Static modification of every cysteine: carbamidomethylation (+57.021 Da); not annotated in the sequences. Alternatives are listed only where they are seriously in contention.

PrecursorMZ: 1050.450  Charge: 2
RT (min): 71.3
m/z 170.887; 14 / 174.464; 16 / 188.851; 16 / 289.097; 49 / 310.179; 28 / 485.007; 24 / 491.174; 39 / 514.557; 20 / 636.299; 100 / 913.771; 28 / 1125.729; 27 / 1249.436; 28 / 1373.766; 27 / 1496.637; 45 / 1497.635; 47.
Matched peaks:
mz,ion
289.097,b_3
310.179,y_2
491.174,b_5
636.299,y_5
1496.637,y_13
1497.635,y_13 iso1
Peptide candidates:
1. ACGMAIGNQSM(+15.99)VNNPNDYK	0.80
2. ACGMAIGNQSM(+15.99)VNNPDNYK	0.10
The fragments do not clearly separate these candidates.

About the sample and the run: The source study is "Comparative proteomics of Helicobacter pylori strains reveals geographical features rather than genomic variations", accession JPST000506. Conditions of this sample: organism: Helicobacter pylori. The peptides come from proteins digested with trypsin.